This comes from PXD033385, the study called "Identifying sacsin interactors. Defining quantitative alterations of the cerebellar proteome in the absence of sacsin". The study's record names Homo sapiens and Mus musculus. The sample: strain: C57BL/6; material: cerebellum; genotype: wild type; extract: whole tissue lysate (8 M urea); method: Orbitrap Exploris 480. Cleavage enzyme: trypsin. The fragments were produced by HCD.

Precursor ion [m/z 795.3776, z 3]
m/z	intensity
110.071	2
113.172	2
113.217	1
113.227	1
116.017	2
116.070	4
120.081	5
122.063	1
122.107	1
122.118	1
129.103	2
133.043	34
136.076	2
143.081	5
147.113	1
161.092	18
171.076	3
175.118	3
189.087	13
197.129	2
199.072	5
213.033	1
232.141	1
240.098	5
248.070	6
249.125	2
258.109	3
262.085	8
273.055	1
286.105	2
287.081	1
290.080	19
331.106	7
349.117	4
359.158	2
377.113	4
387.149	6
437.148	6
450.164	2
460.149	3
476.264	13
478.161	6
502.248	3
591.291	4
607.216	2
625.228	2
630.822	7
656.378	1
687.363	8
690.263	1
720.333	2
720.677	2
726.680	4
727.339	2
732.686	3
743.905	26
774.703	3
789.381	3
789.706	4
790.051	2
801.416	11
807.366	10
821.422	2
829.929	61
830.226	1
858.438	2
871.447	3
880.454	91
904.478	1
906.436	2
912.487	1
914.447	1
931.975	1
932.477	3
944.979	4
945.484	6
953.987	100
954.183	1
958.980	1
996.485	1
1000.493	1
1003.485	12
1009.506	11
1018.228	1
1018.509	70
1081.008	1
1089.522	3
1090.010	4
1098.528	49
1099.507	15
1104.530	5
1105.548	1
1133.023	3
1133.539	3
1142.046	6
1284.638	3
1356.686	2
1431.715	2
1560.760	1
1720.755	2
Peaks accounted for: imm F at 120.08, imm C(cam) at 133.04, a2 at 161.09, b2-H2O at 171.08, y1 at 175.12, b2 at 189.09, int PV at 197.13, y2 at 232.14, int SC[Carbamidomethyl] at 248.07, int FT at 249.13, int C[Carbamidomethyl]E-CO at 262.09, int C[Carbamidomethyl]E at 290.08, b3-H2O at 331.11, b3 at 349.12, int SC[Carbamidomethyl]E at 377.11, int C[Carbamidomethyl]EF at 437.15, a4 at 450.16, b4-H2O at 460.15, y4 at 476.26, b4 at 478.16, y9^2+ at 502.25, y5 at 591.29, b5-H2O at 607.22, b5 at 625.23, y11^2+ at 630.82, y12^2+ at 687.36, y6 at 720.33, y19^3+ at 732.69, y13^2+ at 743.91, b14^2+ at 789.38, precursor-NH3^3+ at 789.71, y14^2+ at 801.42, y7 at 807.37, y15-NH3^2+ at 821.42, y15^2+ at 829.93, y16-H2O^2+ at 871.45, y16^2+ at 880.45, y8 at 906.44, y17-H2O^2+ at 944.98, y17-H2O^2+ isotope at 945.48, y17^2+ at 953.99, y9 at 1003.49, y18-H2O^2+ at 1009.51, y18^2+ at 1018.51, y19-H2O^2+ at 1089.52, y19-NH3^2+ at 1090.01, y19^2+ at 1098.53, y10 at 1104.53, y20^2+ at 1142.05, y12-NH3 at 1356.69
Potential peptides:
  TSC[Carbamidomethyl]EFTGDILRTPVSEDMLGR (very high, 99%)
Mods: carbamidomethylation on C3 | Elemental formula: C99H162N28O36S2 | Matched intensity: 85% | Backbone bonds with an ion: 19 of 20 | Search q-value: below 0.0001 | Stretches of unproven order: M18-L19